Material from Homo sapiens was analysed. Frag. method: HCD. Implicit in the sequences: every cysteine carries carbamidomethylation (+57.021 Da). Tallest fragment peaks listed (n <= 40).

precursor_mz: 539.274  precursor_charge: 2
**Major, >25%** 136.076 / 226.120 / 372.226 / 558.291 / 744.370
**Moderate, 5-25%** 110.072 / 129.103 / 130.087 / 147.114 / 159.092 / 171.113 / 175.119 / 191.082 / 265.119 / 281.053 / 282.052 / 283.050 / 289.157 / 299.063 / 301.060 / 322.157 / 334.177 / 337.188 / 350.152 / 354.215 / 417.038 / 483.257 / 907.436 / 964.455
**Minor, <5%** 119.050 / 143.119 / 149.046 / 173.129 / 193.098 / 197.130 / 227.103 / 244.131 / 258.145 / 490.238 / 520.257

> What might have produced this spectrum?
LGYWGEPQK
Match probability: 99%

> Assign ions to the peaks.
136.076 is immonium Y | 372.226 is y3 | 558.291 is y5 | 744.370 is y6 | 226.120 is int. PQ | 964.455 is y8 | 129.103 is y1-H2O | 159.092 is immonium W | 907.436 is y7 | 322.157 is int. YW-CO | 147.114 is y1 | 354.215 is y3-H2O | 334.177 is b3 | 350.152 is int. YW | 171.113 is b2 | 130.087 is y1-NH3 | 483.257 is y4-H2O | 143.119 is a2 | 227.103 is int. EP | 258.145 is y2-NH3 | 520.257 is b4

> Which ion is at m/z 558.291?
m/z: 558.291 | Ion: y5 | Description: the last 5 residues (GEPQK), charge 1+

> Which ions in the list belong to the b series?
b2, b3 and b4.

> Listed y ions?
y1, y3, y5, y6, y7 and y8.

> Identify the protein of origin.
Medium-chain acyl-CoA ligase ACSF2, mitochondrial (ACSF2, Q96CM8), residues 470 to 478.